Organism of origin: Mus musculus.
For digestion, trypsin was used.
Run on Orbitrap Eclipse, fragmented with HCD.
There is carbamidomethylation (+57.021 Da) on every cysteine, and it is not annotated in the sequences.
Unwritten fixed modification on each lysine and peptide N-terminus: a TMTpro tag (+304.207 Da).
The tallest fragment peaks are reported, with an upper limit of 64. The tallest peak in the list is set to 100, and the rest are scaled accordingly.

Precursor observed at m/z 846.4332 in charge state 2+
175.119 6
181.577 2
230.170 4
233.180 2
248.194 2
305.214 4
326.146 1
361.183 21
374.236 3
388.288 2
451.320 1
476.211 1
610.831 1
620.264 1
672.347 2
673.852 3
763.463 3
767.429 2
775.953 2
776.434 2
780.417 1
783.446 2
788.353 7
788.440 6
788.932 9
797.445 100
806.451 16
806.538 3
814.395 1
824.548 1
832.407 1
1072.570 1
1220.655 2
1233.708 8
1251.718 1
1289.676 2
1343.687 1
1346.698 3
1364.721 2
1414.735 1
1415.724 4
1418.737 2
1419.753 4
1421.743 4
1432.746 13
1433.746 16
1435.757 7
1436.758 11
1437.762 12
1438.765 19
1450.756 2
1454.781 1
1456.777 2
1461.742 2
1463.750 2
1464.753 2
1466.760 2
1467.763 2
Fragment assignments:
175.12 → y1 +R
361.18 → y3 +GE
476.21 → y4 +D
620.26 → y6 +GS
788.35 → y8 +PA
1220.66 → y9 +K
610.83 → y9(2+)
806.54 → b2-H3PO4
1233.71 → b7-H3PO4
797.45 → prec-H3PO4(2+)
305.21 → tag ion
ID: S[+79.9663]KPAGSDGER [confident, 99%]
Mods: phosphorylation on S1; Calculated monoisotopic mass: 1690.8537 Da; Mass error: -1.1 ppm; Share of listed intensity explained: 46%; Cleavages seen: 6 of 9; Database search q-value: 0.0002; Order taken from the database: P3-A4, G5-S6, G8-E9